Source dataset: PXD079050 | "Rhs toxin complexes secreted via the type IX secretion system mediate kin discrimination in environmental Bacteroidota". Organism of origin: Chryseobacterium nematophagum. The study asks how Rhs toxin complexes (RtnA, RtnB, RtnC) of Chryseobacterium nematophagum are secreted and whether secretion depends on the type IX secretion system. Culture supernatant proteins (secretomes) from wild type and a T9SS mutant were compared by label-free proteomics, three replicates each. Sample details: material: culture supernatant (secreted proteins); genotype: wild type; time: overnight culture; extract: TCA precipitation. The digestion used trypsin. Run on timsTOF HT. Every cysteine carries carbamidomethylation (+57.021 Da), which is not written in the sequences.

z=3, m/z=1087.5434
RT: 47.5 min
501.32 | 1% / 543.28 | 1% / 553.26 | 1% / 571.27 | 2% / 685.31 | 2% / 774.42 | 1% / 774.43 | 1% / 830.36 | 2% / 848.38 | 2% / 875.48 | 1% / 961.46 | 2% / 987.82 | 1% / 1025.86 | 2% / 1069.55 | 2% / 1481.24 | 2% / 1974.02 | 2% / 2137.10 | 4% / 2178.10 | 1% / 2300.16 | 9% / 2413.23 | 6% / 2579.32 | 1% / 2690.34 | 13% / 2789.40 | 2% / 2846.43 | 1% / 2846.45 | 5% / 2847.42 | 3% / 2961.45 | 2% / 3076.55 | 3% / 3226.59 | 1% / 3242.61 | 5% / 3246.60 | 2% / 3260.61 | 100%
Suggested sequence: GEIDGVNYLYYNNSINKWELTCIPTKR
P(correct): 90%
Calculated mass: 3259.5972 Da | Explained intensity: 86% | Cleavages seen: 12 of 26 | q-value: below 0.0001 | Observed mass: 3259.608 Da
Peak assignments:
501.32 | 1% "y4" / 543.28 | 1% "a6" / 553.26 | 1% "b6-H2O" / 571.27 | 2% "b6" / 685.31 | 2% "b7" / 774.42 | 1% "unassigned" / 774.43 | 1% "y6" / 830.36 | 2% "unassigned" / 848.38 | 2% "b8" / 875.48 | 1% "y7" / 961.46 | 2% "b9" / 987.82 | 1% "y24+++" / 1025.86 | 2% "unassigned" / 1069.55 | 2% "unassigned" / 1481.24 | 2% "y24++" / 1974.02 | 2% "y16" / 2137.10 | 4% "y17" / 2178.10 | 1% "unassigned" / 2300.16 | 9% "y18" / 2413.23 | 6% "y19" / 2579.32 | 1% "unassigned" / 2690.34 | 13% "y21" / 2789.40 | 2% "y22" / 2846.43 | 1% "y23" / 2846.45 | 5% "unassigned" / 2847.42 | 3% "y23 M+1" / 2961.45 | 2% "y24" / 3076.55 | 3% "unassigned" / 3226.59 | 1% "unassigned" / 3242.61 | 5% "unassigned" / 3246.60 | 2% "unassigned" / 3260.61 | 100% "precursor"